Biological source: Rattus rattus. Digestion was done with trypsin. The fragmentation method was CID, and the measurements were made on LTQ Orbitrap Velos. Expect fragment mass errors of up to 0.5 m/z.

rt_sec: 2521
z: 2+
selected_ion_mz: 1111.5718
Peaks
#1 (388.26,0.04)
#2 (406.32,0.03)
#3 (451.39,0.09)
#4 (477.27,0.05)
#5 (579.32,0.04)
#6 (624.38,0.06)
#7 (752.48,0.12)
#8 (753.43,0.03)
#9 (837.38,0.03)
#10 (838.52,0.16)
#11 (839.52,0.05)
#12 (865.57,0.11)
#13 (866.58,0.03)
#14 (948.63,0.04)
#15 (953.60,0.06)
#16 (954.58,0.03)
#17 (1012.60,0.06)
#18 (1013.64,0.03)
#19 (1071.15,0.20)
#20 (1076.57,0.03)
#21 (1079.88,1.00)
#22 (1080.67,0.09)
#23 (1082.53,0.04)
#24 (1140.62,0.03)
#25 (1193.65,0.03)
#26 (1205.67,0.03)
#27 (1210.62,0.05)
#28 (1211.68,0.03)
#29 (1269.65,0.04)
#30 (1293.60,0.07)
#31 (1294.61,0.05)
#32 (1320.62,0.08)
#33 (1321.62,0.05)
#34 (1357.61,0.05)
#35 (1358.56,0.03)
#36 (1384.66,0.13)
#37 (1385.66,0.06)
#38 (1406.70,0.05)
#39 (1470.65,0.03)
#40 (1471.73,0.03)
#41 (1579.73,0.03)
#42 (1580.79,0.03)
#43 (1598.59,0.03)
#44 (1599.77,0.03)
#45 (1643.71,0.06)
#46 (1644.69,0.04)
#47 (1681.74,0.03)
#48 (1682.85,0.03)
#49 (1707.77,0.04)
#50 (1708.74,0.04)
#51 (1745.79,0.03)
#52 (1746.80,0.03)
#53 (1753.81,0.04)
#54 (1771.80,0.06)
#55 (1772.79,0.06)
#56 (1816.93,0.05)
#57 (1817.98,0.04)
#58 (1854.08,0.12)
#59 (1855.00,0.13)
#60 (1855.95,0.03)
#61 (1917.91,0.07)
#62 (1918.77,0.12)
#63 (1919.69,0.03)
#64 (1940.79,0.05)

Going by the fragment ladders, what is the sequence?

The neutral mass is 2221.129 Da for the 2+ precursor at m/z 1111.5718.

y series, read from the C-terminus, starting from water plus a proton (19.018):
y1 451.39: +432.37 = K(+304.21)
y2 579.32: +127.93 = Q
y4 838.52: +259.20 = possibly C(+57.02) + V, or M + Q
y5 953.60: +115.08 = D
y6 1082.53: +128.93 = E
y7 1210.62: +128.09 = Q
y8 1357.61: +146.99 = perhaps F, or M(+15.99)
y(n) 1745.79: +388.18 = unidentified residues
y(n) 1816.93: +71.14 = A
Last y ion to whole peptide (MH+): 405.21 = T with the terminal +304.21

b ions read from the N-terminal end; the starting point is a proton (1.007):
b1 406.32: +405.31 = T with the terminal +304.21
b2 477.27: +70.95 = A
b3 624.38: +147.11 = F
b4 752.48: +128.10 = Q
b5 865.57: +113.09 = L/I
b6 1012.60: +147.03 = perhaps F, or M(+15.99)
b7 1140.62: +128.02 = Q
b8 1269.65: +129.03 = E
b9 1384.66: +115.01 = D
b11 1643.71: +259.05 = possibly C(+57.02) + V, or M + Q
b12 1771.80: +128.09 = Q
Delta mass, final b ion to full peptide (MH+ minus water): 432.33 = K(+304.21)

Sequence with mass gaps: (itraq8)-TAFQL(147.03 Da)QED(259.05 Da)QK(itraq8). Mass does not tell L from I, so L stands for either.

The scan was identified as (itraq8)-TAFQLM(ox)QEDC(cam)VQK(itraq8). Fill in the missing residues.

M(ox) accounts for the 147.03 gap (calc. 147.035).
C(cam)V accounts for the 259.05 gap (calc. 259.099).
Total: 2221.133 Da calculated, 2221.129 Da from the precursor.

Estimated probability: 99%
Ions assigned: b1 at 406.32, y1 at 451.39, b2 at 477.27, y2 at 579.32, b3 at 624.38, b4 at 752.48, b4+i at 753.43, y4 at 838.52, y4+i at 839.52, b5 at 865.57, b5+i at 866.58, y5 at 953.60, y5+i at 954.58, b6 at 1012.60, b6+i at 1013.64, y6 at 1082.53, b7 at 1140.62, y7-NH3 at 1193.65, y7 at 1210.62, y7+i at 1211.68, b8 at 1269.65, y8 at 1357.61, y8+i at 1358.56, b9 at 1384.66, b9+i at 1385.66, y10-H2O at 1580.79, b11 at 1643.71, b11+i at 1644.69, y11 at 1745.79, y11+i at 1746.80, b12-H2O at 1753.81, b12 at 1771.80, b12+i at 1772.79, y12 at 1816.93, y12+i at 1817.98